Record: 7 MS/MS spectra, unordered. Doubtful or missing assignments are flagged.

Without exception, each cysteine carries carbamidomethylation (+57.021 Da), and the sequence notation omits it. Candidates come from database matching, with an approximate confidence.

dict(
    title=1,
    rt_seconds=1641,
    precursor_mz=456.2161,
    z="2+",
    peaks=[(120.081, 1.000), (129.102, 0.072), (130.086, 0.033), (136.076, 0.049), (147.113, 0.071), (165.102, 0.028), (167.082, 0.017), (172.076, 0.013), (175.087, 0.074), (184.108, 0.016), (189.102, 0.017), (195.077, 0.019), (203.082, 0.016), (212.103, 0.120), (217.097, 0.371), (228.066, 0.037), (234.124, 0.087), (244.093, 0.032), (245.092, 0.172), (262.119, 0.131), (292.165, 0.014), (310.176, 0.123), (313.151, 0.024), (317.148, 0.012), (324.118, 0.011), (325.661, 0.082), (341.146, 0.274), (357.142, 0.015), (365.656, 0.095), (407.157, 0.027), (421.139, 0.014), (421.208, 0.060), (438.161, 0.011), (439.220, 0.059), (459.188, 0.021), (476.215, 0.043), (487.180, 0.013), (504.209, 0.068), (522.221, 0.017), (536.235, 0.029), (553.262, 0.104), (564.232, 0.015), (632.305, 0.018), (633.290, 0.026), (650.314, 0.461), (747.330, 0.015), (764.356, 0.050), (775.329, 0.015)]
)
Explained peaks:
mz,ion
147.11,y1
310.18,y2
439.22,y3
553.26,y4
650.31,y5
325.66,y5²⁺
764.36,y6
262.12,b2
129.10,y1-H2O
130.09,y1-NH3
292.17,y2-H2O
421.21,y3-H2O
536.24,y4-NH3
632.31,y5-H2O
633.29,y5-NH3
317.15,y5-NH3²⁺
747.33,y6-NH3
245.09,b2-NH3
234.12,a2
184.11,internal-NP-CO
212.10,internal-NP
244.09,internal-NE
341.15,internal-PNE
407.16,internal-NEY
504.21,internal-PNEY
120.08,immonium F
136.08,immonium Y
Peptide: FNPNEYK (prob. 99%)

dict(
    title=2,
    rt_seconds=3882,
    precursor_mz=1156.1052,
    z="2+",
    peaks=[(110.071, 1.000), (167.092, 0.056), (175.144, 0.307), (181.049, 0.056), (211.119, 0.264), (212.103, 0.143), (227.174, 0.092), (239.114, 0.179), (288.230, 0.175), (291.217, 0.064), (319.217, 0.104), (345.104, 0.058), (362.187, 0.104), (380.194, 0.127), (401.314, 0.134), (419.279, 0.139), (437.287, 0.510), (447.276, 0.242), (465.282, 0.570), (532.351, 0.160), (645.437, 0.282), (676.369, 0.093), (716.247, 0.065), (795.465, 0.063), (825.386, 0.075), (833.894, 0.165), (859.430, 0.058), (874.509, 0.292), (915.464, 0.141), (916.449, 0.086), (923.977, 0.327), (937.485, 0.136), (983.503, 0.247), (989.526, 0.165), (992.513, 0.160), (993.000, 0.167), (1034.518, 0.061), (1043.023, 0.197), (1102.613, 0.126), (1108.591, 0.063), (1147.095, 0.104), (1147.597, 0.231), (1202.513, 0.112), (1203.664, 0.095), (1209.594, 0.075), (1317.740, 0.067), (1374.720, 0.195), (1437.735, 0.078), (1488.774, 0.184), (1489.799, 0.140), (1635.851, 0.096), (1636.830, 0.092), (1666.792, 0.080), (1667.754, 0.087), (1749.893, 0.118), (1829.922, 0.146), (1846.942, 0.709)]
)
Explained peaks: no assignments
Peptide: unknown

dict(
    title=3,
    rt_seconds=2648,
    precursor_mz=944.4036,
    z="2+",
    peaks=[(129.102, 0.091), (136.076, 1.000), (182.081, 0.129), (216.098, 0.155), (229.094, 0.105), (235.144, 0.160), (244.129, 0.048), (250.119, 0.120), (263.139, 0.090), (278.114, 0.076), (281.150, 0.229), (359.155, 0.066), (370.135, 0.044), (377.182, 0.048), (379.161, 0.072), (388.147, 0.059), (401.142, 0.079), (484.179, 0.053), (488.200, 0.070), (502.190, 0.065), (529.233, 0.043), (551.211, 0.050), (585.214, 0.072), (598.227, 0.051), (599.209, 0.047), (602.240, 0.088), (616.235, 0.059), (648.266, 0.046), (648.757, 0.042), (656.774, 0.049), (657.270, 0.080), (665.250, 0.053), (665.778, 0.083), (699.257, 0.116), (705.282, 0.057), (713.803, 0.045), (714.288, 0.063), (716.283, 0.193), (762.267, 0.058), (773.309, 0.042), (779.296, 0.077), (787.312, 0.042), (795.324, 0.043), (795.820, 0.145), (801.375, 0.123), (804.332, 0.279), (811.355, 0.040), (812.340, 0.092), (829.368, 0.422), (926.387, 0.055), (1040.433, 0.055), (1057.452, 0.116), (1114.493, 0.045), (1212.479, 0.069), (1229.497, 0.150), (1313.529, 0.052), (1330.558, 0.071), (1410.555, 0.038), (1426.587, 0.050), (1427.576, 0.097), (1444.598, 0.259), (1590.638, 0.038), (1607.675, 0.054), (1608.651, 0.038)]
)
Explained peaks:
mz,ion
182.08,y1
281.15,y2
244.13,b2
359.16,b3
488.20,b4
602.24,b5
716.28,b6
829.37,b7
1057.45,b9
529.23,b9²⁺
1114.49,b10
1229.50,b11
1330.56,b12
665.78,b12²⁺
1444.60,b13
1607.68,b14
804.33,b14²⁺
263.14,y2-H2O
585.21,b5-NH3
699.26,b6-NH3
811.36,b7-H2O
812.34,b7-NH3
926.39,b8-NH3
1040.43,b9-NH3
1212.48,b11-NH3
1313.53,b12-NH3
656.77,b12-H2O²⁺
657.27,b12-NH3²⁺
1426.59,b13-H2O
1427.58,b13-NH3
713.80,b13-H2O²⁺
714.29,b13-NH3²⁺
1590.64,b14-NH3
795.32,b14-H2O²⁺
795.82,b14-NH3²⁺
801.38,a7
216.10,internal-TN
229.09,internal-NN
250.12,internal-NY-CO
278.11,internal-NY
377.18,internal-NYV
379.16,internal-TNY
388.15,internal-NGDT
401.14,internal-NNGD
136.08,immonium Y
Peptide: KDDENNINNGDTNYVY (prob. 99%)

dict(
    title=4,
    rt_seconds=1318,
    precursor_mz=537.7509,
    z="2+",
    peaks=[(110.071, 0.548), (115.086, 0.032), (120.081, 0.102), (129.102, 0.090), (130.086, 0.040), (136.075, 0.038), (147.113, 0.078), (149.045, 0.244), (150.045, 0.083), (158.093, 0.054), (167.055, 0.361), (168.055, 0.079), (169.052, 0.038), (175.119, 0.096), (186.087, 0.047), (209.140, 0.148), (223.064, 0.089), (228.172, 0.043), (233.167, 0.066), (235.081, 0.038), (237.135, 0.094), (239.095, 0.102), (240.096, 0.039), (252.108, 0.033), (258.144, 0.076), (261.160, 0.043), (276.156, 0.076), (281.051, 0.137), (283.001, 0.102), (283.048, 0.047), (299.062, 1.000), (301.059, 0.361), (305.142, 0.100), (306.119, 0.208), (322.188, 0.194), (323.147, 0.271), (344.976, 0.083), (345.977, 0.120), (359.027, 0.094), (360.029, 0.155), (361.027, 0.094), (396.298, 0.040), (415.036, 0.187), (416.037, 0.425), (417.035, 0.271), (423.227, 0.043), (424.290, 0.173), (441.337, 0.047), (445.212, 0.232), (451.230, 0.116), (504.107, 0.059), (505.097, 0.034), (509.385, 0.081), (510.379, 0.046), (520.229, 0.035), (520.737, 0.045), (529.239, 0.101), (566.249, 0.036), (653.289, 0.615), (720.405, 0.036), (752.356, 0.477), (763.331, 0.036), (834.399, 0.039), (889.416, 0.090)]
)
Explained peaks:
mz,ion
175.12,y1
322.19,y2
451.23,y3
653.29,y5
752.36,y6
889.42,y7
445.21,y7²⁺
186.09,b2
323.15,b3
306.12,b3-NH3
158.09,a2
529.24,prec-NH3²⁺
110.07,immonium H
120.08,immonium F
Peptide: ANHVSDEFR (prob. 99%)

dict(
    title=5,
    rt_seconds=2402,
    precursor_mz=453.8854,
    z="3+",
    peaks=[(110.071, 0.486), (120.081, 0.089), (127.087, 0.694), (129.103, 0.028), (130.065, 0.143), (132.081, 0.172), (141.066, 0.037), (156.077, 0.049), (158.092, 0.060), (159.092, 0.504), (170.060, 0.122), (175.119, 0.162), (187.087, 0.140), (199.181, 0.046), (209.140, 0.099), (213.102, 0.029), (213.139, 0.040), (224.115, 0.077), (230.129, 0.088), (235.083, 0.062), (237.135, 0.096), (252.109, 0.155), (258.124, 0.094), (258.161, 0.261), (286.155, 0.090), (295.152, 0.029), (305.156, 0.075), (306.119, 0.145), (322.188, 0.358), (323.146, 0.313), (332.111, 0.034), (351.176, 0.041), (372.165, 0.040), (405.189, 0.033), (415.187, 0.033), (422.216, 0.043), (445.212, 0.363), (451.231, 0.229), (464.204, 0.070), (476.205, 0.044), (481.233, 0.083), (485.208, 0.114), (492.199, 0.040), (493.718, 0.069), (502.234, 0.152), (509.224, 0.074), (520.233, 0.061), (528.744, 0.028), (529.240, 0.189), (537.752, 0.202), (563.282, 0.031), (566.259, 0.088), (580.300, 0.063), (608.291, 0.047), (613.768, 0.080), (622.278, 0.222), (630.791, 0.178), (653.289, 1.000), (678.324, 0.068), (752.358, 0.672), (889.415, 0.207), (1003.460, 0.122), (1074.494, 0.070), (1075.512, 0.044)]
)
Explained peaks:
mz,ion
175.12,y1
322.19,y2
451.23,y3
566.26,y4
653.29,y5
752.36,y6
889.42,y7
445.21,y7²⁺
1003.46,y8
502.23,y8²⁺
1074.49,y9
537.75,y9²⁺
630.79,y10²⁺
286.16,b2
608.29,b5
158.09,y1-NH3
493.72,y8-NH3²⁺
528.74,y9-H2O²⁺
529.24,y9-NH3²⁺
622.28,y10-NH3²⁺
258.16,a2
580.30,a5
209.14,internal-HV-CO
224.12,internal-NH-CO
230.13,internal-WA-CO
237.14,internal-HV
252.11,internal-NH
258.12,internal-WA
323.15,internal-ANH
332.11,internal-SDE
351.18,internal-NHV
372.17,internal-WAN
422.22,internal-ANHV
509.22,internal-WANH
110.07,immonium H
120.08,immonium F
159.09,immonium W
Peptide: VWANHVSDEFR (prob. 99%)

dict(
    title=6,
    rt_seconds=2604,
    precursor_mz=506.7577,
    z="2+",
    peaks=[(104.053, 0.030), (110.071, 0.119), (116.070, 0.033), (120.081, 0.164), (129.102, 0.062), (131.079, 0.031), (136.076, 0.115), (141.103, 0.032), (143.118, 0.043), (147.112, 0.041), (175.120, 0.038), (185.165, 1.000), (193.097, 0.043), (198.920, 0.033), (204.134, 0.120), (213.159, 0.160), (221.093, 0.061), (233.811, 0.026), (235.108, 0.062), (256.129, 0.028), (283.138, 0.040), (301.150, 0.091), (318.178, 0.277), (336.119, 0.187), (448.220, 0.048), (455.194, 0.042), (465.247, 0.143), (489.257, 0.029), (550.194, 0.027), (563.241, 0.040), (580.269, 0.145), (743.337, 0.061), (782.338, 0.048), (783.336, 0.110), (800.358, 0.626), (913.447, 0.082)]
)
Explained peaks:
mz,ion
147.11,y1
204.13,y2
318.18,y3
465.25,y4
580.27,y5
743.34,y6
800.36,y7
913.45,y8
213.16,b2
129.10,y1-H2O
301.15,y3-NH3
448.22,y4-NH3
563.24,y5-NH3
783.34,y7-NH3
185.17,a2
193.10,internal-GY-CO
221.09,internal-GY
336.12,internal-GYD
120.08,immonium F
136.08,immonium Y
Peptide: VIGYDFNGK (prob. 99%)

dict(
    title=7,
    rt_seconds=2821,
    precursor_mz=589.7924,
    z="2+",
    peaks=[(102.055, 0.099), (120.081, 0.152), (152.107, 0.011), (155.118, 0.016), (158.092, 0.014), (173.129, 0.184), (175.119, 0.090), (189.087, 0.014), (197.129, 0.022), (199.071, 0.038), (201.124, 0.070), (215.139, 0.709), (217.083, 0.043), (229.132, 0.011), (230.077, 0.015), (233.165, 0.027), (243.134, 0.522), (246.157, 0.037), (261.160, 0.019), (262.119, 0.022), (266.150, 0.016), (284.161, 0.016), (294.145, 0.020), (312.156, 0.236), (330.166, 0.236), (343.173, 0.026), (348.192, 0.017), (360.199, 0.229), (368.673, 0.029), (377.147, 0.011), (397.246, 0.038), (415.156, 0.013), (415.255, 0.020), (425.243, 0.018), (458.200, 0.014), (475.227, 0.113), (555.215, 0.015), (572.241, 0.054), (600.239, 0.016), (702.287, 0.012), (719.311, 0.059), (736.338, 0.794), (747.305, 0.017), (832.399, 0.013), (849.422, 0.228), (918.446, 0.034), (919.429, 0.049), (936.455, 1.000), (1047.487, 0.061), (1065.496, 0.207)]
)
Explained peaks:
mz,ion
175.12,y1
246.16,y2
360.20,y3
475.23,y4
736.34,y6
368.67,y6²⁺
849.42,y7
936.46,y8
1065.50,y9
243.13,b2
330.17,b3
158.09,y1-NH3
229.13,y2-NH3
343.17,y3-NH3
458.20,y4-NH3
572.24,y5-NH3
719.31,y6-NH3
832.40,y7-NH3
918.45,y8-H2O
919.43,y8-NH3
1047.49,y9-H2O
312.16,b3-H2O
425.24,b4-H2O
215.14,a2
173.13,internal-SL-CO
189.09,internal-ES-CO
199.07,internal-ES-H2O
201.12,internal-SL
217.08,internal-ES
230.08,internal-ND
233.17,internal-LF-CO
261.16,internal-LF
262.12,internal-FN
348.19,internal-SLF
377.15,internal-FND
415.16,internal-NDNA
102.06,immonium E
120.08,immonium F
Peptide: LESLFNDNAR (prob. 99%)

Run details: Source organism: Plasmodium falciparum 3D7. The study examines how the malaria parasite egress protease SERA6 is activated at egress. Internally HA-tagged SERA6 (SERA6-mTAP) was immunoprecipitated from schizonts sampled over the course of egress. Coomassie-stained gel bands were analysed by peptide mapping to define the processed SERA6 species and co-purifying proteins. The digest was prepared with trypsin. Data were collected with HCD fragmentation on Orbitrap Fusion Lumos.